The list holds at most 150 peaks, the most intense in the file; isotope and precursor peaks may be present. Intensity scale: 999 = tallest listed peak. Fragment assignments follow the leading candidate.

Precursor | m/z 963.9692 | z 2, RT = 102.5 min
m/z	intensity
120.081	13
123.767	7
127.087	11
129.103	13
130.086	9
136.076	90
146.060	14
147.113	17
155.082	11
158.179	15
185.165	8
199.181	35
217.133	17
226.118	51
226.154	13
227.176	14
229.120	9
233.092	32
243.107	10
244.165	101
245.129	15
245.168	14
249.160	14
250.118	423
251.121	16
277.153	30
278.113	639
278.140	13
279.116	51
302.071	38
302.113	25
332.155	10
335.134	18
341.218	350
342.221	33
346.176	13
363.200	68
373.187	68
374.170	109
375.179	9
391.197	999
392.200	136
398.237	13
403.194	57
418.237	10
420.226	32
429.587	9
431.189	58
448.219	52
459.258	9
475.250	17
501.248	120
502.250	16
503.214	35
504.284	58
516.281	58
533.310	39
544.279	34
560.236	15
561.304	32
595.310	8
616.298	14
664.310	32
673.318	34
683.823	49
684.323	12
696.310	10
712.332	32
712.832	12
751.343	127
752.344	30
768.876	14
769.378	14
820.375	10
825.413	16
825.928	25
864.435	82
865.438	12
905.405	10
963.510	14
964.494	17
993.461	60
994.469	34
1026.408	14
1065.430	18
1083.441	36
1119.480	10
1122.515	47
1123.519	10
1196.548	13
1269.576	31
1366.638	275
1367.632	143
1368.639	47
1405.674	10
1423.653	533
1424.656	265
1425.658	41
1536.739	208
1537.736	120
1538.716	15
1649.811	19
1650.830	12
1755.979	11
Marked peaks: 147.113 is y_1+ +K, 244.165 is y_2+ +P, 341.218 is y_3+ +P, 501.248 is y_4+ +C[+57.0215], 664.310 is y_5+ +Y, 751.343 is y_6+ +S, 864.435 is y_7+ +I, 993.461 is y_8+ +E, 1122.515 is y_9+ +E, 1269.576 is y_10+ +F, 1366.638 is y_11+ +P, 683.823 is y_11++, 1423.653 is y_12+ +G, 712.332 is y_12++, 1536.739 is y_13+ +L, 768.876 is y_13++, 1649.811 is y_14+ +L, 825.413 is y_14++, 278.113 is b_2+ +NY, 391.197 is b_3+ +L, 504.284 is b_4+ +L, 561.304 is b_5+ +G, 129.103 is y_1-H2O+, 130.086 is y_1-NH3+, 226.154 is y_2-H2O+, 373.187 is b_3-H2O+, 374.170 is b_3-NH3+, 544.279 is b_5-NH3+, 250.118 is a_2+, 363.200 is a_3+, 533.310 is a_5+, 127.087 is internal GP-CO, 155.082 is internal GP, 199.181 is internal LL-CO, 217.133 is internal PF-CO, 227.176 is internal LL, 245.129 is internal PF, 249.160 is internal YL-CO, 277.153 is internal YL, 431.189 is internal GPFE, 503.214 is internal PFEE, 616.298 is internal PFEEI, 120.081 is F immonium, 136.076 is Y immonium, 245.168 is y_2+ isotope, 251.121 is a_2+ isotope, 279.116 is b_2+ isotope, 342.221 is y_3+ isotope, 392.200 is b_3+ isotope, 502.250 is y_4+ isotope, 684.323 is y_11++ isotope, 712.832 is y_12++ isotope, 752.344 is y_6+ isotope, 769.378 is y_13++ isotope, 865.438 is y_7+ isotope, 994.469 is y_8+ isotope, 1123.519 is y_9+ isotope, 1367.632 is y_11+ isotope, 1368.639 is y_11+ 2nd isotope, 1424.656 is y_12+ isotope, 1425.658 is y_12+ 2nd isotope, 1537.736 is y_13+ isotope
Suggested sequence: NYLLGPFEEISYC[+57.0215]PPK
Match confidence: almost certain, 99%
Modified residues: carbamidomethylation on C13; Elemental formula: C90H131N19O26S; Calculated mass: 1925.9233 Da; Precursor mass error: +0.3 ppm; Explained intensity: 88%; Bonds covered: 14 of 15; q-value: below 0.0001; Observed mass: 1925.924 Da

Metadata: The sample was obtained from Arabidopsis thaliana. The sample: strain: Columbia-0; genotype: wild type. Enzyme: trypsin. Fragmentation: HCD; instrument: Q Exactive HF.